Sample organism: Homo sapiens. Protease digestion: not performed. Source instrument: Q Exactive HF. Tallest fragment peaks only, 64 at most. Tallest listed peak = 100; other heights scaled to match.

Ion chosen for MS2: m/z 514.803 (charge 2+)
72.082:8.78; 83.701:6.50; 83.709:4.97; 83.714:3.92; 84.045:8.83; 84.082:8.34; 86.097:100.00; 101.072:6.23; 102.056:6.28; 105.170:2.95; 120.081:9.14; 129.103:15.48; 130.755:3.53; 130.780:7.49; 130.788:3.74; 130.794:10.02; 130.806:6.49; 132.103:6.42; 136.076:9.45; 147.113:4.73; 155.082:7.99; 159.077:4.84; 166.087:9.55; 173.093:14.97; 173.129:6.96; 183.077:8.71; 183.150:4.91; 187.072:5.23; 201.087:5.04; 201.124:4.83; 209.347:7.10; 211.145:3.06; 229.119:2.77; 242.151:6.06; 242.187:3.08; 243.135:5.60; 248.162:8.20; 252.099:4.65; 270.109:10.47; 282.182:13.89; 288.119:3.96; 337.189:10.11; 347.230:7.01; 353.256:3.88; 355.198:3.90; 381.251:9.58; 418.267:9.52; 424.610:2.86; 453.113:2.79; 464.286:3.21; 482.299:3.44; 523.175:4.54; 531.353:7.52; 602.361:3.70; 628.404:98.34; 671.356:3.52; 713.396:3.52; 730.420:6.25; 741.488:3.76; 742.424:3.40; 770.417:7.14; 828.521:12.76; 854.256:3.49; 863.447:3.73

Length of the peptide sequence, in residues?
Its length is 10 residues.

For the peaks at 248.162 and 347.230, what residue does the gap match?
Gap of 99.068 observed, consistent with residue mass 99.068 for valine (V).

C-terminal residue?
That is lysine (K).

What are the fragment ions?
147.11	y1
248.16	y2
347.23	y3
418.27	y4
531.35	y5
628.40	y6
741.49	y7
828.52	y8
201.09	b2
288.12	b3
129.10	y1-H2O
183.08	b2-H2O
270.11	b3-H2O
102.06	a1
173.09	a2
159.08	AS internal
173.13	SL-CO internal
183.15	LP-CO internal
201.12	SL internal
211.15	LP internal
282.18	PLA internal
381.25	PLAV internal
482.30	PLAVT internal
72.08	immonium V
84.05	immonium E-H2O
84.08	immonium K-NH3
86.10	immonium L/I

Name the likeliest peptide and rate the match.
EASLPLAVTK
Confidence: very strong, 99%